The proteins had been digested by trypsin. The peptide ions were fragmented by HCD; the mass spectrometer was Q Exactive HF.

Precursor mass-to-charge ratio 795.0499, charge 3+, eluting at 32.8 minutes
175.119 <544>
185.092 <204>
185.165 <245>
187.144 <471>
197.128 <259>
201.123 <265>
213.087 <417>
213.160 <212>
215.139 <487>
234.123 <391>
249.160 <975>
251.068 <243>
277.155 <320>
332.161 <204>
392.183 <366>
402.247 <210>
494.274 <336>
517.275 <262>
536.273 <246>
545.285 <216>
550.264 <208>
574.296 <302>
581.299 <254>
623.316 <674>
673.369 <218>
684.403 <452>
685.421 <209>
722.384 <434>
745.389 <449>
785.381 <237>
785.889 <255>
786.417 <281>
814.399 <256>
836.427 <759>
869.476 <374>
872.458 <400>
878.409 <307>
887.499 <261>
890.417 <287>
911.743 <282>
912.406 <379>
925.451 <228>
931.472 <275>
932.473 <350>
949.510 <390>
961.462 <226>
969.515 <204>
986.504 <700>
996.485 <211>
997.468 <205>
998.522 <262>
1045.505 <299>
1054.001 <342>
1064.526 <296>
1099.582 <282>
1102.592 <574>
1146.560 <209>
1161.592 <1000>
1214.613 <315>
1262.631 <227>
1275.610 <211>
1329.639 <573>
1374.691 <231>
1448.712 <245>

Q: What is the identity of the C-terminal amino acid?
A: Arginine [R].

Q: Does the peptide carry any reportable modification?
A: The answer is no.

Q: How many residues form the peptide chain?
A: The peptide is 22 residues long.

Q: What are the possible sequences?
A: {"YLDAASGKEGETPDINVEAFTR": 0.99}

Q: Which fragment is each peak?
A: 175.119 (y1), 494.274 (y4), 623.316 (y5), 722.384 (y6), 836.427 (y7), 949.510 (y8), 1161.592 (y10), 581.299 (y10(2+)), 1262.631 (y11), 1448.712 (y13), 925.451 (y17(2+)), 996.485 (y19(2+)), 1054.001 (y20(2+)), 277.155 (b2), 392.183 (b3), 249.160 (a2)

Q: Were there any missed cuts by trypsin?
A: 1, C-terminal to K8.

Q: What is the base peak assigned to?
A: The m/z 1161.592 peak is y10, meaning the last 10 residues (PDINVEAFTR), charge 1+.

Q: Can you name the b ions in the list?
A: b2 and b3.

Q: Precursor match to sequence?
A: The calculated m/z comes out at 795.0519, for an error of -2.5 ppm.